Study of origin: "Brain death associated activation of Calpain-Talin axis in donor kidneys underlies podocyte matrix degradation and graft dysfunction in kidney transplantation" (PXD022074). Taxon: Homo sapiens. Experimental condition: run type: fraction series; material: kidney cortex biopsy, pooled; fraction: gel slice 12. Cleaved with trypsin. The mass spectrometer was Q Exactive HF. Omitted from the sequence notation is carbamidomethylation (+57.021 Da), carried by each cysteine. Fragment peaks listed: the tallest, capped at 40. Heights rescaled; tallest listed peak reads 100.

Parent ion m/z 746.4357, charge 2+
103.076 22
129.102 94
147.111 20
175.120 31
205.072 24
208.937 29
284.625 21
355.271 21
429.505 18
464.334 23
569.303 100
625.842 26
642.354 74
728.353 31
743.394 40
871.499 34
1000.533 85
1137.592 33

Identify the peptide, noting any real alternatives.
#1 LKLHEKTPEQLR (99%)

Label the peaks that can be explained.
175.120 y1, 355.271 b3, 569.303 y9^2, 625.842 y10^2, 642.354 y5, 743.394 y6, 871.499 y7, 1000.533 y8, 1137.592 y9

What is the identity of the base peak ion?
You are looking at y9^2 at m/z 569.303, which corresponds to the last 9 residues (HEKTPEQLR), charge 2+.

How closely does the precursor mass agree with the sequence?
Compared with the calculated m/z (746.4357), the error amounts to 0.0 ppm.